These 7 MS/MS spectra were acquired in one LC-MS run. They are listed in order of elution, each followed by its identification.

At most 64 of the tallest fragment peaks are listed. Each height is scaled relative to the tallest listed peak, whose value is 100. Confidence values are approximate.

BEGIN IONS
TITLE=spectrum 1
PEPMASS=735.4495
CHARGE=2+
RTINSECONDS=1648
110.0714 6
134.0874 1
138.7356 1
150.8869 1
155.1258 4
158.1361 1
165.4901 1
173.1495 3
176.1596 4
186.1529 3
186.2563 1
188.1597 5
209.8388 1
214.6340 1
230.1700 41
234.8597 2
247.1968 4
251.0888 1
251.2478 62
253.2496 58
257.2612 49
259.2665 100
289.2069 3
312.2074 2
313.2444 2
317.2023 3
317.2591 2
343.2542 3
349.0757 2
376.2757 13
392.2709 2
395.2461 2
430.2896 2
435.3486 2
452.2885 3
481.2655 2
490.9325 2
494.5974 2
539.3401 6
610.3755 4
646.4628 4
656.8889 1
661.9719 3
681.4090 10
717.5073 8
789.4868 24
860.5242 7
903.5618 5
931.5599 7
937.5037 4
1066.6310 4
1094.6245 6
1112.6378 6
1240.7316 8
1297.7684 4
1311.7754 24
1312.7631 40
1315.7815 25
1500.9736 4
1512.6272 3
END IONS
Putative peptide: [+229.1629]-SK[+229.1629]DAAYK[+229.1629]
Chance of being right: 90%
Precursor error: -0.9 ppm
Bonds covered: 5 of 6
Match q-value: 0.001
Taxon: Pisum sativum
Fragment assignments: 230.17 [whole tag] | 789.49 [b3+] | 376.28 [y1+] | 681.41 [y4+] | 931.56 [b5+] | 860.52 [b4+] | 539.34 [y2+] | 1094.62 [b6+] | 903.56 [a5+] | 610.38 [y3+] | 1066.63 [a6+] | 646.46 [a2+] | 317.20 [b1+] | 289.21 [a1+]

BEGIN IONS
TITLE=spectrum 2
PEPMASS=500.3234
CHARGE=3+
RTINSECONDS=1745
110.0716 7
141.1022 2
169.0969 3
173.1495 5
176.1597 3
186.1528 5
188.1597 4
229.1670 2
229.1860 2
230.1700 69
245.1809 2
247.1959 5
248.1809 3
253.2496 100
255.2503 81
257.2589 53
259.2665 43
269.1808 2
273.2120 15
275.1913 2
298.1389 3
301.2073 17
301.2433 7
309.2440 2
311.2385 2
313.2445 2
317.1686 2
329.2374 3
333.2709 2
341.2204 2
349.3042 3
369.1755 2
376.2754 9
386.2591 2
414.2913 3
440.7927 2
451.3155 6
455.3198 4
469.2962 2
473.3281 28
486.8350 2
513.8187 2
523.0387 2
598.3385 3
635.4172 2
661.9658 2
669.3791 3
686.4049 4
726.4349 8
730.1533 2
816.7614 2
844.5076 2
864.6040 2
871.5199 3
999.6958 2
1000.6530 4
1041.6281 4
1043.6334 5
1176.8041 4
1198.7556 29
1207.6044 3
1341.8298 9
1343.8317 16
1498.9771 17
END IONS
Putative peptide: [+229.1629]-APAEAK[+229.1629]PK[+229.1629]
Chance of being right: 99%
Precursor error: -0.3 ppm
Bonds covered: 6 of 7
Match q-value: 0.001
Taxon: Pisum sativum
Fragment assignments: 230.17 [whole tag] | 1198.76 [y7+] | 473.33 [y2+] | 301.21 [b1+] | 273.21 [a1+] | 376.28 [y1+] | 451.32 [y4++] | 455.32 [y2-H2O+] | 669.38 [b5+] | 598.34 [b4+] | 513.82 [b6++] | 469.30 [b3+]

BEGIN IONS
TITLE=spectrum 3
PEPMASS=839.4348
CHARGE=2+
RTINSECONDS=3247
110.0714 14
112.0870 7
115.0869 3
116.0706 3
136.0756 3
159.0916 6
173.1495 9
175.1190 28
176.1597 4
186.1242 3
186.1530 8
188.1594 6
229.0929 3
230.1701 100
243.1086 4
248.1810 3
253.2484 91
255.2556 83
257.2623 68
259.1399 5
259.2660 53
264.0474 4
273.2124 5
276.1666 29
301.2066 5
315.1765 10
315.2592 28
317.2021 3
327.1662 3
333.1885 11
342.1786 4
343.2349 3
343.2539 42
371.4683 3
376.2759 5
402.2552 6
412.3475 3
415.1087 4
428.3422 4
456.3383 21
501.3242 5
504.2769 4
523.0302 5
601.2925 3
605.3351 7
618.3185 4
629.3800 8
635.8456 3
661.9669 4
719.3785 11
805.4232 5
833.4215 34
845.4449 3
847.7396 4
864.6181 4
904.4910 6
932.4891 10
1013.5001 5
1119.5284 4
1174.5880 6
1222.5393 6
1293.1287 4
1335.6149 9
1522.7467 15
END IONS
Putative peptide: [+229.1629]-LLC[+45.9877]NNVQNVETR
Chance of being right: 90%
Taxon: Pisum sativum
Fragment assignments: 230.17 [whole tag] | 343.25 [b1+] | 833.42 [b5+] | 276.17 [y2+] | 315.26 [a1+] | 175.12 [y1+] | 456.34 [b2+] | 719.38 [b4+] | 932.49 [b6+] | 1335.61 [y11+] | 605.34 [b3+] | 112.09 [imm R-NH3] | 904.49 [a6+] | 1174.59 [b8+] | 1222.54 [y10+] | 259.14 [y2-NH3+] | 805.42 [a5+] | 428.34 [a2+] | 342.18 [int NVQ] | 504.28 [y4+] | 618.32 [y5+] | 845.44 [y7+] | 601.29 [y5-NH3+]

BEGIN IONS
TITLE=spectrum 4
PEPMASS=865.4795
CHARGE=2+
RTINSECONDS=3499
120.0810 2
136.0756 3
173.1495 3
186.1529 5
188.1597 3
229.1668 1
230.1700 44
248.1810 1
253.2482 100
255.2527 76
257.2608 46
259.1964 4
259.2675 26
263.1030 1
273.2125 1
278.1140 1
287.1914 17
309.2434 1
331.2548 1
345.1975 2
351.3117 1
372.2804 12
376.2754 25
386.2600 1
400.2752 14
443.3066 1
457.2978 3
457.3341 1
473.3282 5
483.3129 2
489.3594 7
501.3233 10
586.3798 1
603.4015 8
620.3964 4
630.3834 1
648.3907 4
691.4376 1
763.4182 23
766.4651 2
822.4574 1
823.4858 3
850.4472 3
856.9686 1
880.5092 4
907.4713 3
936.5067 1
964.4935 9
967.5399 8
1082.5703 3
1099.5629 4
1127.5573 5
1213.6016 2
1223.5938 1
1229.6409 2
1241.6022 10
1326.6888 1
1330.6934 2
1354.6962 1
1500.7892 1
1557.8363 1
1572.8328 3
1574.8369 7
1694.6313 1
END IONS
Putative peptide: [+229.1629]-GLTFDSGGYNIK[+229.1629]
Chance of being right: 99%
Precursor error: -0.5 ppm
Bonds covered: 11 of 11
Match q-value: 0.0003
Fragment assignments: 230.17 [whole tag] | 376.28 [y1+] | 763.42 [b5+] | 287.19 [b1+] | 400.28 [b2+] | 372.28 [a2+] | 501.32 [b3+] | 1241.60 [b10+] | 964.49 [b8+] | 967.54 [y7+] | 603.40 [y3+] | 489.36 [y2+] | 1127.56 [b9+] | 473.33 [a3+] | 1099.56 [a9+] | 648.39 [b4+] | 259.20 [a1+] | 620.40 [a4+] | 880.51 [y6+] | 136.08 [imm Y] | 850.45 [b6+] | 1082.57 [y8+] | 907.47 [b7+] | 823.49 [y5+] | 766.47 [y4+] | 1213.60 [a10+] | 120.08 [imm F] | 1330.69 [y10+] | 1229.64 [y9+] | 483.31 [b3-H2O+] | 278.11 [int GGY] | 586.38 [y3-NH3+] | 822.46 [a6+] | 856.97 [parent-NH3++] | 630.38 [b4-H2O+] | 1223.59 [b10-H2O+]

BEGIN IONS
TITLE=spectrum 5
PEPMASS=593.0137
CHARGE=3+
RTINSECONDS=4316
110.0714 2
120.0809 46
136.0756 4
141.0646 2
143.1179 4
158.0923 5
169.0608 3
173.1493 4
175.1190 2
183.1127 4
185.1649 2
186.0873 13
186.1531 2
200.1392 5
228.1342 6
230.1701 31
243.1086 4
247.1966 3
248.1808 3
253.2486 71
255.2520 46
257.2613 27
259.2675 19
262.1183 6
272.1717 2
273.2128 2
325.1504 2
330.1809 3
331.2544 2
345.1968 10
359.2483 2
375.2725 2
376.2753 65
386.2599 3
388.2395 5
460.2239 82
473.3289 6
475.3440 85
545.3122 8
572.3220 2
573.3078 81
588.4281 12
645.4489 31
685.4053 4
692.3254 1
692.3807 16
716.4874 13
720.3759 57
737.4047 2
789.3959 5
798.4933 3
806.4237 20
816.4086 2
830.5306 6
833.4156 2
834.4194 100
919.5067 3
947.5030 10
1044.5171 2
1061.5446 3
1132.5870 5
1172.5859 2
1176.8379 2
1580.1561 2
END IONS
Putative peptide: [+229.1629]-DDLFNINAGIVK[+229.1629]
Chance of being right: 99%
Precursor error: +0.3 ppm
Bonds covered: 11 of 11
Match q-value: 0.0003
Fragment assignments: 834.42 [b5+] | 475.34 [y2+] | 460.22 [b2+] | 573.31 [b3+] | 376.28 [y1+] | 720.38 [b4+] | 120.08 [imm F] | 645.45 [y4+] | 230.17 [whole tag] | 806.42 [a5+] | 692.38 [a4+] | 186.09 [int NA] | 716.49 [y5+] | 588.43 [y3+] | 947.50 [b6+] | 345.20 [b1+] | 545.31 [a3+] | 830.53 [y6+] | 228.13 [int NI] | 262.12 [int FN] | 158.09 [int NA-CO] | 1132.59 [b8+] | 200.14 [int NI-CO] | 243.11 [int NAG] | 919.51 [a6+] | 1061.54 [b7+] | 1172.59 [b9-NH3+] | 359.25 [y1-NH3+] | 816.41 [b5-H2O+] | 1044.52 [b7-NH3+]

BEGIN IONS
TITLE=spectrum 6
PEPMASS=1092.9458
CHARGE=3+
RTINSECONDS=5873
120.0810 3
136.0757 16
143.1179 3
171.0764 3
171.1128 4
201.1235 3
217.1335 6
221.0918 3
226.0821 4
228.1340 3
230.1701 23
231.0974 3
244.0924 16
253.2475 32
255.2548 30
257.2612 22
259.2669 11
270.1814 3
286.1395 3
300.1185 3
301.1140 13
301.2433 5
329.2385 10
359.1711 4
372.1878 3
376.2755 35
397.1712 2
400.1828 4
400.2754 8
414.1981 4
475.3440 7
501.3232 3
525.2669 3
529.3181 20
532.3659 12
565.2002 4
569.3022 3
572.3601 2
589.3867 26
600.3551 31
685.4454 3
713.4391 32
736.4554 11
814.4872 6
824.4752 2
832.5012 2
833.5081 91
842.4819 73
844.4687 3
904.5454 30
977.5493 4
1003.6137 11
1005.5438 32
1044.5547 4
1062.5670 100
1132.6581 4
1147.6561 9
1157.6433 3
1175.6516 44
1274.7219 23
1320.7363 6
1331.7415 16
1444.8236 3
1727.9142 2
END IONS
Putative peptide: [+229.1629]-VAEALEYGLVGINEGVISTEVAPFGGVK[+229.1629]
Chance of being right: 99%
Precursor error: +3.0 ppm
Bonds covered: 22 of 27
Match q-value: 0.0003
Taxon: Pisum sativum
Fragment assignments: 1062.57 [b8+] | 833.51 [y6+] | 842.48 [b6+] | 1175.65 [b9+] | 376.28 [y1+] | 713.44 [b5+] | 1005.54 [b7+] | 600.36 [b4+] | 904.55 [y7+] | 589.39 [y4+] | 1274.72 [b10+] | 230.17 [whole tag] | 529.32 [b3+] | 1331.74 [b11+] | 244.09 [int NE] | 136.08 [imm Y] | 301.11 [int NEG] | 532.37 [y3+] | 736.46 [y5+] | 1003.61 [y8+] | 329.24 [b1+] | 1147.66 [a9+] | 400.28 [b2+] | 475.34 [y2+] | 1320.74 [y11+] | 814.49 [a6+] | 301.24 [a1+] | 414.20 [int GINE] | 226.08 [int NE-H2O] | 359.17 [int PFGG] | 400.18 [int NEGV] | 171.11 [int GL] | 977.55 [a7+] | 1132.66 [y9+] | 1044.55 [b8-H2O+] | 685.45 [a5+] | 1157.64 [b9-H2O+] | 1444.82 [b12+] | 143.12 [int GL-CO] | 270.18 [int GLV] | 231.10 [int TE] | 120.08 [imm F] | 228.13 [int IN] | 201.12 [int IS] | 221.09 [int YG] | 286.14 [int EGV] | 501.32 [a3+] | 572.36 [y4-NH3+] | 824.48 [b6-H2O+] | 1727.91 [b15-NH3+]

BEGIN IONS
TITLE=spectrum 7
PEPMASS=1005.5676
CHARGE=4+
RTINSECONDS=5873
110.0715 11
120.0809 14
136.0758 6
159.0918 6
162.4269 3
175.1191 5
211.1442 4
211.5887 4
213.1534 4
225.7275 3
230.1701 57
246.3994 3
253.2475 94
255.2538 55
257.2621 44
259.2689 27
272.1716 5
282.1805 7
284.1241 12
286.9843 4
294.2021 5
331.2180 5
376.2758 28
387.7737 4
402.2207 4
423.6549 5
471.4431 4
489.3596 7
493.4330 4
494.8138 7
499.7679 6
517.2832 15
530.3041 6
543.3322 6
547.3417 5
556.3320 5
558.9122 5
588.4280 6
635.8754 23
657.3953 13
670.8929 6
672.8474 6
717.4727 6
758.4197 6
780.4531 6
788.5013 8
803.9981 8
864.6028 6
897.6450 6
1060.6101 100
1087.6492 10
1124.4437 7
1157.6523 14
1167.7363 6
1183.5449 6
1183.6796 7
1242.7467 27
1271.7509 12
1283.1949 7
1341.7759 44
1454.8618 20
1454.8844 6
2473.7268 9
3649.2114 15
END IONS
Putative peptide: [+229.1629]-TADAK[+229.1629]DPLAIPADLGFDEDC[+45.9877]K[+229.1629]IVVAEVIK[+229.1629]
Chance of being right: 90%
Taxon: Pisum sativum
Fragment assignments: 1060.61 [b6+] | 230.17 [whole tag] | 1341.78 [b9+] | 376.28 [y1+] | 635.88 [b8++] | 1454.86 [b10+] | 517.28 [b3+] | 120.08 [imm F] | 1157.65 [b7+] | 284.12 [int PAD] | 788.50 [y5+] | 1283.19 [y19++] | 489.36 [y2+] | 282.18 [int PLA] | 717.47 [y4+] | 588.43 [y3+] | 331.22 [b1+]

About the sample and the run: In terms of species, the sample is from Lathyrus oleraceus subsp. oleraceus. Recorded for this sample: material: seed protein isolate. enzyme=trypsin. MS instrument: Q Exactive.